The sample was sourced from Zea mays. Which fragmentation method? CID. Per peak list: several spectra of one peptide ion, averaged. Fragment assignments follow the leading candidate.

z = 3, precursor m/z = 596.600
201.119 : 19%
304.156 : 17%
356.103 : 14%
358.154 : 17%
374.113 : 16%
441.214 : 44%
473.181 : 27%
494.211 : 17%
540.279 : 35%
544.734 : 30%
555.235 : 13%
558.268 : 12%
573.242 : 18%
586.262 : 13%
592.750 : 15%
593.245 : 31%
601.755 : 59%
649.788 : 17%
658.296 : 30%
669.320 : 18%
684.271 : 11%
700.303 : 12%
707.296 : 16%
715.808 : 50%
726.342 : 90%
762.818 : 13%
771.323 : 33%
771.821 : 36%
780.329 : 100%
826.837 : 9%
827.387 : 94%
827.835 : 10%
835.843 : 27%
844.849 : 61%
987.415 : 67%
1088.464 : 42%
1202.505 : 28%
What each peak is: 780.329 [y(13)^2] | 827.387 [y(7)] | 726.342 [y(6)] | 987.415 [y(8)] | 844.849 [y(14)^2] | 601.755 [y(10)^2] | 715.808 [y(12)^2] | 441.214 [y(3)] | 1088.464 [y(9)] | 771.821 [y(13)-17^2] | 540.279 [y(4)] | 771.323 [y(13)-18^2] | 593.245 [y(10)-17^2] | 544.734 [y(9)^2] | 658.296 [y(11)^2] | 1202.505 [y(10)] | 473.181 [b(4)] | 835.843 [y(14)-18^2] | 201.119 [a(2)] | 669.320 [y(5)] | 494.211 [y(8)^2] | 304.156 [y(2)] | 358.154 [b(3)] | 649.788 [y(11)-17^2] | 707.296 [y(12)-17^2] | 374.113 [internal-EED] | 592.750 [y(10)-18^2] | 356.103 [internal-EED-18] | 586.262 [b(5)] | 558.268 [a(5)] | 700.303 [b(6)]
Top candidate: VEEDINTC[Carbamidomethyl]TGEVHER
How sure: 99%
Modifications: carbamidomethylation on C8
Theoretical neutral mass: 1786.7792 Da